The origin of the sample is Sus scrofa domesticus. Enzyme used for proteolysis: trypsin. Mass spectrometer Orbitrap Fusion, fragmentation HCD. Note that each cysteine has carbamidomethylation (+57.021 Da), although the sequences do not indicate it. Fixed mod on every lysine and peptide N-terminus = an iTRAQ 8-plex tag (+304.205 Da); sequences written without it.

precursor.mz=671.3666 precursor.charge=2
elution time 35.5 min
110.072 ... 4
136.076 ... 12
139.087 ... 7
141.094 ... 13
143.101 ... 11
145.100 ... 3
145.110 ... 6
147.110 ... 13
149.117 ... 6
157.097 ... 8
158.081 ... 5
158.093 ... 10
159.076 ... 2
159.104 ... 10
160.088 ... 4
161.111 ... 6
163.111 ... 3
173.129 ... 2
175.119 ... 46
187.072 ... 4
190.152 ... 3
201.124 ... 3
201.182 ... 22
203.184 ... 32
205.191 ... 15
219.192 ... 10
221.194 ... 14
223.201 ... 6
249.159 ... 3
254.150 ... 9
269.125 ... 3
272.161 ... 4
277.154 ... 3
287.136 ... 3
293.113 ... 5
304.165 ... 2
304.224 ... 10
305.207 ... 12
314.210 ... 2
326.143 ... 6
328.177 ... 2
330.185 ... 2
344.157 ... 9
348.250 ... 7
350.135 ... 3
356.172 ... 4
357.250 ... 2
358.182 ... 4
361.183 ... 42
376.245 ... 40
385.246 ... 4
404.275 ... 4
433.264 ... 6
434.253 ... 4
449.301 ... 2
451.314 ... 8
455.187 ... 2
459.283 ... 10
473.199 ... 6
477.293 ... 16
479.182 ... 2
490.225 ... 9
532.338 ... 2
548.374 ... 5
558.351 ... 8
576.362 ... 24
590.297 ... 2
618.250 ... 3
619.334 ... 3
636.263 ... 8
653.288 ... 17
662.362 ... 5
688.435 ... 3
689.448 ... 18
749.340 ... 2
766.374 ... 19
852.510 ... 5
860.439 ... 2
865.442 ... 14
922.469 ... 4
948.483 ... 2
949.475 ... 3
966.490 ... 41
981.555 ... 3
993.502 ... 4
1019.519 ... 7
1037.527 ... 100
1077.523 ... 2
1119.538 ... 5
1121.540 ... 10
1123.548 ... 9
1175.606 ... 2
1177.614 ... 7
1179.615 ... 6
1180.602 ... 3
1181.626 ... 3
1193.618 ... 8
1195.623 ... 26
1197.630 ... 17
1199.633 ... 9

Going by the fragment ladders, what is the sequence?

Precursor neutral mass is 1340.719 Da (m/z 671.3666, charge state 2+).

We read the y series from the C-terminus, starting from water plus a proton (19.018):
y1 175.119: +156.101 = R
y2 304.165: +129.046 = E
y3 361.183: +57.018 = G
y4 490.225: +129.042 = E
y5 653.288: +163.063 = Y
y6 766.374: +113.086 = L/I
y7 865.442: +99.068 = V
y8 966.490: +101.048 = T
Last y ion to MH+: 375.24 = A with the terminal +304.21

b ladder from the N-terminus, baseline proton = 1.007:
b1 376.245: +375.238 = A with the terminal +304.21
b2 477.293: +101.048 = T
b3 576.362: +99.069 = V
b4 689.448: +113.086 = L/I
b5 852.510: +163.062 = Y
b6 981.555: +129.045 = E
Mass difference, last b ion to MH+ minus H2O: 342.16 = an unresolved gap

Result: ATVIYEGER, 1340.724 Da (calculated). Caveat: nothing in these steps tells L from I.

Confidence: 0.99
Peak assignments:
- Y immonium, 136.08
- y(1)-NH3, 158.09
- EG-CO internal, 159.08
- TV-CO internal, 173.13
- y(1), 175.12
- EG internal, 187.07
- TV internal, 201.12
- IY-CO internal, 249.16
- IY internal, 277.15
- y(2)-NH3, 287.14
- YE internal, 293.11
- y(2), 304.17
- TVI internal, 314.21
- y(3)-NH3, 344.16
- a(1), 348.25
- YEG internal, 350.14
- y(3), 361.18
- b(1), 376.25
- a(2), 449.30
- b(2)-H2O, 459.28
- y(4)-NH3, 473.20
- b(2), 477.29
- y(4), 490.23
- a(3), 548.37
- b(3)-H2O, 558.35
- b(3), 576.36
- y(5)-NH3, 636.26
- y(5), 653.29
- prec-H2O²⁺, 662.36
- b(4), 689.45
- y(6)-NH3, 749.34
- y(6), 766.37
- b(5), 852.51
- y(7), 865.44
- y(8)-H2O, 948.48
- y(8)-NH3, 949.48
- y(8), 966.49
- b(6), 981.56